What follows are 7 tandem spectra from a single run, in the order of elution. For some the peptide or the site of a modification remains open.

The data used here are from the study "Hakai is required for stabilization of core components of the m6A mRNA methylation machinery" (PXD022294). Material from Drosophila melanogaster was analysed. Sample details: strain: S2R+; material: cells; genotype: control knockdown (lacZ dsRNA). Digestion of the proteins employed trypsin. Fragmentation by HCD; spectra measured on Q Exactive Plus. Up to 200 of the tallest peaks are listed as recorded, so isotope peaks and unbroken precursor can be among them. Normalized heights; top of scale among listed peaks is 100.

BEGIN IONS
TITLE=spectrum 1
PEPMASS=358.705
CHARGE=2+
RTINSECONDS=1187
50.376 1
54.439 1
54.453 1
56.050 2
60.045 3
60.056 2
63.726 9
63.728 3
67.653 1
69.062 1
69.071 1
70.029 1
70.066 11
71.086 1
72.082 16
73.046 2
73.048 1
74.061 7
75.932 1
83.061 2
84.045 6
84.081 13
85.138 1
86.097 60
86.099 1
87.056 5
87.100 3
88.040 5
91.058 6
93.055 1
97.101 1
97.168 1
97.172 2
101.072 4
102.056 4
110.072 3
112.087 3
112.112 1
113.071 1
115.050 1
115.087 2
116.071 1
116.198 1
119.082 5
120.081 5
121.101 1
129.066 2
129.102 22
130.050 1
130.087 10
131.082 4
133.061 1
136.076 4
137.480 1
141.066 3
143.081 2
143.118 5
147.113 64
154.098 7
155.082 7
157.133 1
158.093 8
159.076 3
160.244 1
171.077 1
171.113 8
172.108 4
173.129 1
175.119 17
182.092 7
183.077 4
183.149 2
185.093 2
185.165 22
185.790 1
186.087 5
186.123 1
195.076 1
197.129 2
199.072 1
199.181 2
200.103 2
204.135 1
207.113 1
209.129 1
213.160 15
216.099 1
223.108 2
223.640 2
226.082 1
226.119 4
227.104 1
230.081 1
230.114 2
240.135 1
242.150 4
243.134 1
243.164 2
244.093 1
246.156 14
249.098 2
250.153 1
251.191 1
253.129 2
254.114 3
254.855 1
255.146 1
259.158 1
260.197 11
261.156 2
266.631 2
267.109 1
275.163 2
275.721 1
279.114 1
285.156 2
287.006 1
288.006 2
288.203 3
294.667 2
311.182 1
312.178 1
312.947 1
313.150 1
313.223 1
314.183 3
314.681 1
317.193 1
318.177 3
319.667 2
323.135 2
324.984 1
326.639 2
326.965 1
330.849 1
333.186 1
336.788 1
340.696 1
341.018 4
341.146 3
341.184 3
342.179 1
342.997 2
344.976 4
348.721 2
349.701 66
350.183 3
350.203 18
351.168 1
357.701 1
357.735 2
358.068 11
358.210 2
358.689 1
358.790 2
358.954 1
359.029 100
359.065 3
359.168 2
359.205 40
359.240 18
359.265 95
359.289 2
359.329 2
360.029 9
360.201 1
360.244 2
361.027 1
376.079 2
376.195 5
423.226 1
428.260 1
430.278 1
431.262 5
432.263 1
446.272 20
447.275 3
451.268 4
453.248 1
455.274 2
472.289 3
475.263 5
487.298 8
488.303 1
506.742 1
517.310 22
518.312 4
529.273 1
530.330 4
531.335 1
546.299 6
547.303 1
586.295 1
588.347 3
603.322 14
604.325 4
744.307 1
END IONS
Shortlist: {"QAASLAR": "75%"}
Neutral mass: 715.395 Da
Peak identities: 60.045 (immonium S); 84.045 (immonium Q-NH3); 86.097 (immonium L/I); 87.100 (immonium L/I 13C); 101.072 (a1); 112.087 (immonium R-NH3); 158.093 (y1-NH3); 172.108 (a2); 175.119 (y1); 182.092 (b2-H2O); 183.077 (b2-NH3); 200.103 (b2); 223.640 (y4²⁺); 230.114 (int AAS); 246.156 (y2); 250.153 (y5-H2O²⁺); 253.129 (b3-H2O); 254.114 (b3-NH3); 259.158 (y5²⁺); 341.146 (b4-NH3); 349.701 (precursor-H2O²⁺); 350.203 (precursor-H2O²⁺ 13C); 428.260 (y4-H2O); 446.272 (y4); 447.275 (y4 13C); 453.248 (b5-H2O); 517.310 (y5); 518.312 (y5 13C); 588.347 (y6)

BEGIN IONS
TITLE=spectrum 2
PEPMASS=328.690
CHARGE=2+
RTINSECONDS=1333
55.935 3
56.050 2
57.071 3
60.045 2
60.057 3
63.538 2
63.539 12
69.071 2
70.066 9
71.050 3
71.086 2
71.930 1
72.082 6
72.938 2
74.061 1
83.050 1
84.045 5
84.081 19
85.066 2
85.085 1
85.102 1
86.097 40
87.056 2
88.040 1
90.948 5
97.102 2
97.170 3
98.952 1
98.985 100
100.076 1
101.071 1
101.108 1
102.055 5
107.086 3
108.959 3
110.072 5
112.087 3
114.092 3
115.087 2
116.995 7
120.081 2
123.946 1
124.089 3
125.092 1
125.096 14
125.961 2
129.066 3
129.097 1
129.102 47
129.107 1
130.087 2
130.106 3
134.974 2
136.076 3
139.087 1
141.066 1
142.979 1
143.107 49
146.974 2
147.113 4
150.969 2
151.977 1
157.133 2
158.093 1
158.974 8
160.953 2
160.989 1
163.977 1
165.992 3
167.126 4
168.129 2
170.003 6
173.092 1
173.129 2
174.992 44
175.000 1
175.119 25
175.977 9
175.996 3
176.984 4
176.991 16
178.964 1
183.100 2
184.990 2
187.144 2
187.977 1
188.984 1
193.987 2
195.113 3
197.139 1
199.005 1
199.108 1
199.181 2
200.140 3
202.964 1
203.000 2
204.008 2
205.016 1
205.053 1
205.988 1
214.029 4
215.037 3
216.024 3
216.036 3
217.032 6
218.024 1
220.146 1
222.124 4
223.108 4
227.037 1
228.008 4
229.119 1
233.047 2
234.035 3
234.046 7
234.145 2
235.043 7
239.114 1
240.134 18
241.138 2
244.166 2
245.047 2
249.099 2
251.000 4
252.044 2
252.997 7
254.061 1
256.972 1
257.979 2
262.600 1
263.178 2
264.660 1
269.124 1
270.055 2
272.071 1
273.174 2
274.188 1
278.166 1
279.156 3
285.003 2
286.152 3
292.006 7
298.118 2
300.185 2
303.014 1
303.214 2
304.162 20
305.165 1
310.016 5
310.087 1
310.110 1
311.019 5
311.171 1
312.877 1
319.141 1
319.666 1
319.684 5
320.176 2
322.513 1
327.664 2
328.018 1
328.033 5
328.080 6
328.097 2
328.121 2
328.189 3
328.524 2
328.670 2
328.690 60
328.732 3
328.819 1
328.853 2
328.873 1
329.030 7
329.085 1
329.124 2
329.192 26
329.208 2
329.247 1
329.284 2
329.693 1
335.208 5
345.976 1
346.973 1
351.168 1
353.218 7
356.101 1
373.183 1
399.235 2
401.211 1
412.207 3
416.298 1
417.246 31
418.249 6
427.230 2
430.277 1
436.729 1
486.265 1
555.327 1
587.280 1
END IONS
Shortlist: not identified
Neutral mass: 655.365 Da

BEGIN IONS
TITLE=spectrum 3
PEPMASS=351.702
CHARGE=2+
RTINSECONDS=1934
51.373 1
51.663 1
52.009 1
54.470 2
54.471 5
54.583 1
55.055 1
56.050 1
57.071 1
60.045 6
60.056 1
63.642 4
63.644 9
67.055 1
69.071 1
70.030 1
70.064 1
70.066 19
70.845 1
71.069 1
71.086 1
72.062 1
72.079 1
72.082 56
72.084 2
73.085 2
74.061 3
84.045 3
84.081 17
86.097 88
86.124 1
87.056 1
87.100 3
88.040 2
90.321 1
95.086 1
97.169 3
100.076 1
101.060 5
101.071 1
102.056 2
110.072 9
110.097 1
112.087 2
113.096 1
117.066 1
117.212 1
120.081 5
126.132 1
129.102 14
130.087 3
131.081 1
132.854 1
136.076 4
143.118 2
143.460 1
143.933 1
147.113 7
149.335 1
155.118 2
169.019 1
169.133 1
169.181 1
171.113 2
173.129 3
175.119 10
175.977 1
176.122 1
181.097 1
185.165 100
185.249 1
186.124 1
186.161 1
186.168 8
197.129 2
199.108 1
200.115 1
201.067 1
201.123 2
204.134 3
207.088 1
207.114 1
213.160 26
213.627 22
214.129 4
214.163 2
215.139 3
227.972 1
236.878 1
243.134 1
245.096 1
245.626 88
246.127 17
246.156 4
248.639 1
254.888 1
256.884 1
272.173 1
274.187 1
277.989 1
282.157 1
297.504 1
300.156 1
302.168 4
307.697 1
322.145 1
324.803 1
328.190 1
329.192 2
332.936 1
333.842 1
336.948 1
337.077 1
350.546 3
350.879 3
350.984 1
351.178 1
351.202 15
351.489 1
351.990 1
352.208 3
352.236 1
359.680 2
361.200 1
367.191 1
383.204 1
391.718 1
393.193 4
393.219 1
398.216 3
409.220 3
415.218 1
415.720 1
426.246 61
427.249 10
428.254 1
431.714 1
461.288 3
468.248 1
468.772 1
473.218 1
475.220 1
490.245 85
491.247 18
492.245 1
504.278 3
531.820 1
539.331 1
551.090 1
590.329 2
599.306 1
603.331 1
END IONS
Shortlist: unassigned
Neutral mass: 701.389 Da

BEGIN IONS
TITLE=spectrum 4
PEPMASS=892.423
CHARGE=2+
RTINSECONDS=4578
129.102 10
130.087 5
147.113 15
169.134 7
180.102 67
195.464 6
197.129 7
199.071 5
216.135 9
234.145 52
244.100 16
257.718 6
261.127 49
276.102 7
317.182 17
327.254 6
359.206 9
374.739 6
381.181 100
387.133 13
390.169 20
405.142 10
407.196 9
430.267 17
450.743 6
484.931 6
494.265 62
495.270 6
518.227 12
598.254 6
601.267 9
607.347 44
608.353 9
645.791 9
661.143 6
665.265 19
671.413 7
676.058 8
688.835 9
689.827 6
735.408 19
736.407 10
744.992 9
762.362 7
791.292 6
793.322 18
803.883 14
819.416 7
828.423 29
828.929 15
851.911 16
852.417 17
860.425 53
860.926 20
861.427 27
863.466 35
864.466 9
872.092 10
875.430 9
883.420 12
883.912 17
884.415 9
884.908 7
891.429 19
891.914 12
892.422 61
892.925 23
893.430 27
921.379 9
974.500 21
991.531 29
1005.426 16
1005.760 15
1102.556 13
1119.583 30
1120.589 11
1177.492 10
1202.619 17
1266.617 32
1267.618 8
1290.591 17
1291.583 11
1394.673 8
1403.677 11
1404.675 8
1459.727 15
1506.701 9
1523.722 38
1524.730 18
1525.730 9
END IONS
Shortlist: {"M[Oxidation]LNMESAGVSAAMAGLSK": "35%"}
Neutral mass: 1782.831 Da
Peak identities: 129.102 (y1-H2O); 130.087 (y1-NH3); 147.113 (y1); 197.129 (b2-CH4SO); 216.135 (y2-H2O); 234.145 (y2); 261.127 (b2); 762.362 (y16²⁺); 793.322 (b7); 860.425 (precursor-CH4SO²⁺); 860.926 (precursor-CH4SO²⁺ 13C); 861.427 (precursor-CH4SO²⁺ 13C2); 883.420 (precursor-H2O²⁺); 883.912 (precursor-NH3²⁺); 884.415 (precursor-NH3²⁺ 13C); 892.422 (precursor²⁺); 892.925 (precursor²⁺ 13C); 893.430 (precursor²⁺ 13C2); 974.500 (y11-NH3); 991.531 (y11); 1506.701 (y16-NH3); 1523.722 (y16); 1524.730 (y16 13C); 1525.730 (y16 13C2)

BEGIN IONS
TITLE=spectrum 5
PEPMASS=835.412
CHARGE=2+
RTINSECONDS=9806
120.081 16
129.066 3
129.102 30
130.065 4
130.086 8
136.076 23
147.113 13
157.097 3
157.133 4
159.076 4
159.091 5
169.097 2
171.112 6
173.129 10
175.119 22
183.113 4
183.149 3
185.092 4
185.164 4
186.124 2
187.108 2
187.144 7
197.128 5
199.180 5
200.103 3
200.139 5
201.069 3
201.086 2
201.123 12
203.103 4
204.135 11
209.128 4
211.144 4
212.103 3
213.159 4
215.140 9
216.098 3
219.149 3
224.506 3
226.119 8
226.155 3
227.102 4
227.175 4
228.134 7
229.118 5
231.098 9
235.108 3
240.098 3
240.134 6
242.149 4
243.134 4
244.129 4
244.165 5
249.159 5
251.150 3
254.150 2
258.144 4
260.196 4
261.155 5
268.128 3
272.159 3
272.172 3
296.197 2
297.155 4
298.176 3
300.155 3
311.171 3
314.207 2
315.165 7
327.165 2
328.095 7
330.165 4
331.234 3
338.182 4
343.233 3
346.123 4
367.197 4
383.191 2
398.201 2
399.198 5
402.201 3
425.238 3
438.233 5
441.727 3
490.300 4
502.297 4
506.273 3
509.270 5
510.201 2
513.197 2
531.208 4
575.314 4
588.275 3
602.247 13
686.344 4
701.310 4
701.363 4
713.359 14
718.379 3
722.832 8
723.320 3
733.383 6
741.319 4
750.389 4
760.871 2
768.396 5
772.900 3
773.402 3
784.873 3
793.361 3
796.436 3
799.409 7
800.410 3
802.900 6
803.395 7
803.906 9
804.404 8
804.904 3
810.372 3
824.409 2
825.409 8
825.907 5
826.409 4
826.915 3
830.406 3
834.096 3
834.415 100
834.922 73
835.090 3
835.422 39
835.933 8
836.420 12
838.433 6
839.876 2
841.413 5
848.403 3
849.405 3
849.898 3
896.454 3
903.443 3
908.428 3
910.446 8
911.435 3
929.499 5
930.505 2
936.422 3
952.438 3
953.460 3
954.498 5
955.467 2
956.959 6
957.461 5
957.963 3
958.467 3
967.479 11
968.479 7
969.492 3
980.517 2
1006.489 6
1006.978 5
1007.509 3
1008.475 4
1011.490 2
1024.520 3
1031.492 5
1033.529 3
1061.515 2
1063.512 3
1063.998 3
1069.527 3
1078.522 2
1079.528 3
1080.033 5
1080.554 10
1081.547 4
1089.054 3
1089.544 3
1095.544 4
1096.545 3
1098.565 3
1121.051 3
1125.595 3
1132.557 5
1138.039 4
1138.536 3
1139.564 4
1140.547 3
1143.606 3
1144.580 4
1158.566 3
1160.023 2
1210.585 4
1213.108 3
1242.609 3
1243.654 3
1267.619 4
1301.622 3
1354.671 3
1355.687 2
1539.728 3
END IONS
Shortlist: unidentified
Neutral mass: 1668.809 Da

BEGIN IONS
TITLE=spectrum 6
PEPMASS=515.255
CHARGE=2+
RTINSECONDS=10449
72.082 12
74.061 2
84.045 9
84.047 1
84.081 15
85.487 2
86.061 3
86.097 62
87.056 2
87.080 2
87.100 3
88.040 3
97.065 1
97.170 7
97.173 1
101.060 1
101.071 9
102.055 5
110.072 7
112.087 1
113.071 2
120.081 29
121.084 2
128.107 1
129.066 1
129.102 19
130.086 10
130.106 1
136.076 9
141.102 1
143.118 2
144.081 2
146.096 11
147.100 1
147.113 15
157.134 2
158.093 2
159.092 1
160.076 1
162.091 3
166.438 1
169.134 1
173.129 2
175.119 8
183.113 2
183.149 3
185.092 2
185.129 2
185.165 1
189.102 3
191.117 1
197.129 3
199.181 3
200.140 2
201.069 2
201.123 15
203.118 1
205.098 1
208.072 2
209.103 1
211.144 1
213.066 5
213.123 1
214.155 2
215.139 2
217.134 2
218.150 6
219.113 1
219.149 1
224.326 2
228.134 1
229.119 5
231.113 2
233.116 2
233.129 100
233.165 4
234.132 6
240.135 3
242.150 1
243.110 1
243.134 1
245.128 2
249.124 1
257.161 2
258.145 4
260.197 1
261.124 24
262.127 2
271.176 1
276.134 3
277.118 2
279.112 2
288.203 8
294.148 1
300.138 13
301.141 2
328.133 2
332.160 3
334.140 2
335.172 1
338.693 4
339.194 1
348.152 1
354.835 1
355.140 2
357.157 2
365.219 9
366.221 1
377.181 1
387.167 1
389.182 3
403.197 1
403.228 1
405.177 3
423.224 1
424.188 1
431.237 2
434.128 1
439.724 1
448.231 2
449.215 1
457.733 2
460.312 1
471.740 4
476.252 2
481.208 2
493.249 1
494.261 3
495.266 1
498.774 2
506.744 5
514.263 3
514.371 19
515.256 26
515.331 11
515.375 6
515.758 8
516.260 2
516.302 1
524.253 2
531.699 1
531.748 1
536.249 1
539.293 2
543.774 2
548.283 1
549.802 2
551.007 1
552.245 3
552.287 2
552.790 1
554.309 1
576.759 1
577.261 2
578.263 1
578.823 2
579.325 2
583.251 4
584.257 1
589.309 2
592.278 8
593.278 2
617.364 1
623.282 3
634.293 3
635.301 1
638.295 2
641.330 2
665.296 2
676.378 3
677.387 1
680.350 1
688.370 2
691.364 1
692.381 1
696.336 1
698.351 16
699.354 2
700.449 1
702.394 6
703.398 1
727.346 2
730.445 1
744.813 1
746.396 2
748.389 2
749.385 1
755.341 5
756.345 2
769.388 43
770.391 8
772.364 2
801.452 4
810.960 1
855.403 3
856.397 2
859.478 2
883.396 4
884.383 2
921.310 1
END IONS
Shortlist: no confident match
Neutral mass: 1028.495 Da

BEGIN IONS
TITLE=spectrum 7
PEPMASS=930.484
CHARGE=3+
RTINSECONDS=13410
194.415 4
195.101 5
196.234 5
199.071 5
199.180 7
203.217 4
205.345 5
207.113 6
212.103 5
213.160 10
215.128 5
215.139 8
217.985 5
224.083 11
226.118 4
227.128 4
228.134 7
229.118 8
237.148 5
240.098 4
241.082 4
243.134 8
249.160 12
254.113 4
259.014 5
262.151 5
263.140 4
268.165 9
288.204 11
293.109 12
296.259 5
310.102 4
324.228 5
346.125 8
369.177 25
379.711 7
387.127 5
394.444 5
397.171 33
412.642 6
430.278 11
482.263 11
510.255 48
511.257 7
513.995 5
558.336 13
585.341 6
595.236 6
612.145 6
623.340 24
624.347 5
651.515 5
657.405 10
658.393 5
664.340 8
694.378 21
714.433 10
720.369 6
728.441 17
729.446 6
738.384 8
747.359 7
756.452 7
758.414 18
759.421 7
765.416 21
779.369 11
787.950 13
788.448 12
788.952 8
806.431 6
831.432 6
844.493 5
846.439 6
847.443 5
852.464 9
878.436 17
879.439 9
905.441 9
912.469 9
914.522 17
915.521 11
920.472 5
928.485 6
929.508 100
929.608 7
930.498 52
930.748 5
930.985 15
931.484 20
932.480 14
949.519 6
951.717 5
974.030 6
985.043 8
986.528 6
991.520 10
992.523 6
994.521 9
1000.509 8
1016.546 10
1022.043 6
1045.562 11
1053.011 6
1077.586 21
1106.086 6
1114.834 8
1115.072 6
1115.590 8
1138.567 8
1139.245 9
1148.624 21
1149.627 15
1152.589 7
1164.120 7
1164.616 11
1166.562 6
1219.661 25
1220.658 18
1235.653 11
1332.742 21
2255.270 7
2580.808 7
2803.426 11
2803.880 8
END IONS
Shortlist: none found
Neutral mass: 2788.430 Da